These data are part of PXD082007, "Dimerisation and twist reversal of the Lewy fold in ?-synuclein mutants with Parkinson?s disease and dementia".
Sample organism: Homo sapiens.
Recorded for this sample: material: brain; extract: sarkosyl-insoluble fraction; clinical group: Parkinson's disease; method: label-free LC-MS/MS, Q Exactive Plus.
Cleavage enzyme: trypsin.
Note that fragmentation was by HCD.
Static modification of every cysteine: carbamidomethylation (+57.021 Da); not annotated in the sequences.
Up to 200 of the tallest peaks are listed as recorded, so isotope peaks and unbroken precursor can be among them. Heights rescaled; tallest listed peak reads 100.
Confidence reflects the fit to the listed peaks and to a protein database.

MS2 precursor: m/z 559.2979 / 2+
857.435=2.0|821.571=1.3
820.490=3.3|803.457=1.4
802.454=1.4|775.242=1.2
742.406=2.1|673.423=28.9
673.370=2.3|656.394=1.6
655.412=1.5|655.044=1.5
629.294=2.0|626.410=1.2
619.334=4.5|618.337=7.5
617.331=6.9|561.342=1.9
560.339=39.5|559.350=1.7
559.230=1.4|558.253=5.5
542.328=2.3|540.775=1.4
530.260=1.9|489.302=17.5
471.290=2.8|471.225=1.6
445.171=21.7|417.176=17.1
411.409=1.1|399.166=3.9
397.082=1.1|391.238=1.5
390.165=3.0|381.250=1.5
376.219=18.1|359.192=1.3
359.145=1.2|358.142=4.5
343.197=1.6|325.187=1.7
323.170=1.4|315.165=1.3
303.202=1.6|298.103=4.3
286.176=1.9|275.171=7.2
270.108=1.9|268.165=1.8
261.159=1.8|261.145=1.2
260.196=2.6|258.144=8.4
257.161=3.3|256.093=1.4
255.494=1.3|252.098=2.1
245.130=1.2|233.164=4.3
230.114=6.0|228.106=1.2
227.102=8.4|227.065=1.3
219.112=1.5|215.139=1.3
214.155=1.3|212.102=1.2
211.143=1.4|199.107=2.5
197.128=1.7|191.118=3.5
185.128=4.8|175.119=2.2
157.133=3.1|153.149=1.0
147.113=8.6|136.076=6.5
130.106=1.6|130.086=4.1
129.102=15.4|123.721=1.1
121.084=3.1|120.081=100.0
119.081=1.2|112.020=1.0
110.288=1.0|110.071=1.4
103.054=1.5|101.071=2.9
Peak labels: 120.081 (immonium F), 673.423 (y6), 445.171 (b4), 376.219 (y3), 489.302 (y4), 417.176 (a4), 129.102 (y1-H2O), 147.113 (y1), 258.144 (y2-NH3), 275.171 (y2), 230.114 (internal TQ), 185.128 (internal LA), 233.164 (internal FL-CO), 298.103 (b3), 130.086 (y1-NH3), 191.118 (internal AF-CO), 820.490 (y7), 257.161 (y2-H2O), 121.084 (immonium F isotope), 157.133 (internal LA-CO), 101.071 (immonium Q), 471.290 (y4-H2O), 542.328 (y5-H2O), 629.294 (b6), 286.176 (internal ALT), 270.108 (a3), 268.165 (internal ALT-H2O), 261.159 (internal FL), 197.128 (internal LT-H2O), 325.187 (internal LTQ-H2O), 656.394 (y6-NH3), 130.106 (y1-H2O isotope), 343.197 (internal LTQ), 655.412 (y6-H2O), 219.112 (internal AF), 803.457 (y7-NH3), 215.139 (internal LT), 227.065 (b2), 359.192 (y3-NH3), 212.102 (internal TQ-H2O)
Likeliest peptide: [Gln->pyro-Glu]-QDAFLALTQK (99%)
PTMs: cyclisation to pyroglutamate on the N-terminus
Molecular formula: C51H80N12O16
Error: -0.2 ppm
Share of listed intensity explained: 68%
Cleavages seen: 7 of 9
Protein match: Leucine--tRNA ligase, mitochondrial (LARS2, Q15031)
Position in protein: 420-429
Organism: Homo sapiens